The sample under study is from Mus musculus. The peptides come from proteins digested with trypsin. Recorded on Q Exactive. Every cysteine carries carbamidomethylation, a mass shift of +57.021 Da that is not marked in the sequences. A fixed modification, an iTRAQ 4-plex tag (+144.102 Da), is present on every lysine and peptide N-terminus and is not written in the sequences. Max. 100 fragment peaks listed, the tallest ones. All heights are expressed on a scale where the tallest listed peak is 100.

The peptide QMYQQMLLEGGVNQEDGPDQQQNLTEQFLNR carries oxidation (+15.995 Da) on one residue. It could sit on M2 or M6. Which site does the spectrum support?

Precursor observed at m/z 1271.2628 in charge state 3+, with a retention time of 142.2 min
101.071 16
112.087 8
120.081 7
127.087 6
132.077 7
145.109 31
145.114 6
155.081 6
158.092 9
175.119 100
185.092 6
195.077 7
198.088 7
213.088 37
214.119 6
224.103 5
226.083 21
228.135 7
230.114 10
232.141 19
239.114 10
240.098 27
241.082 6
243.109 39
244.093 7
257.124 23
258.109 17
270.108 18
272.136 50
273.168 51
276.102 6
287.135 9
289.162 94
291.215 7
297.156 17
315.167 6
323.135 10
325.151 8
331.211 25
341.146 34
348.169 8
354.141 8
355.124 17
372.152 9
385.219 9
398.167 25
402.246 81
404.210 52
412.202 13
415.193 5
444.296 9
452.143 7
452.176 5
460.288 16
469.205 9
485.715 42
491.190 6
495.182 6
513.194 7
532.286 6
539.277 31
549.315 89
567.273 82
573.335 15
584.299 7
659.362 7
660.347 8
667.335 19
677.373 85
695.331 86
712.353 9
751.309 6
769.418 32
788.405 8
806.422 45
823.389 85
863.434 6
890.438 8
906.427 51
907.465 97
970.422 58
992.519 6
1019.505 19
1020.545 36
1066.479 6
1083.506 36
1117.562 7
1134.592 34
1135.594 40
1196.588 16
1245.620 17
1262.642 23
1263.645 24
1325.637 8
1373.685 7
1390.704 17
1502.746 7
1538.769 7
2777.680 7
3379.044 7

Modified at M6: QMYQQM(+15.99)LLEGGVNQEDGPDQQQNLTEQFLNR. The ion evidence from b3 at 567.273, b4 at 695.331 and b5 at 823.389 matches a modified M6 and not a modification on M2.

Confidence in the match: 99%
Peak annotations:
ion	m/z
imm. Q	101.071
imm. R-17	112.087
imm. F	120.081
int GP-28	127.087
tag ion	145.109
int GP	155.081
y1-17	158.092
y1	175.119
int PD-28	185.092
int PD	213.088
int VN	214.119
int NL	228.135
int QE-28	230.114
int QE-18	240.098
int NQ	243.109
int DQ	244.093
int QQ	257.124
int QE	258.109
int DGP	270.108
y2-17	272.136
b1	273.168
int QM(+15.99)	276.102
y2	289.162
int PDQ	341.146
int NQE-18	354.141
int NQE	372.152
y3-17	385.219
int GPDQ	398.167
y3	402.246
b2	404.210
int PDQQ	469.205
y4-17	532.286
a3	539.277
y4	549.315
b3	567.273
y5-17	660.347
a4	667.335
y5	677.373
b4	695.331
y6-18	788.405
y6	806.422
b5	823.389
y7-17	890.438
b6-64	906.427
y7	907.465
b6	970.422
b7-64	1019.505
y8	1020.545
b7-17	1066.479
b7	1083.506
y9-17	1117.562
y9	1134.592
y9 iso1	1135.594
b8	1196.588
y10-17	1245.620
y10	1262.642
y10 iso1	1263.645
b9	1325.637
y11-17	1373.685
y11	1390.704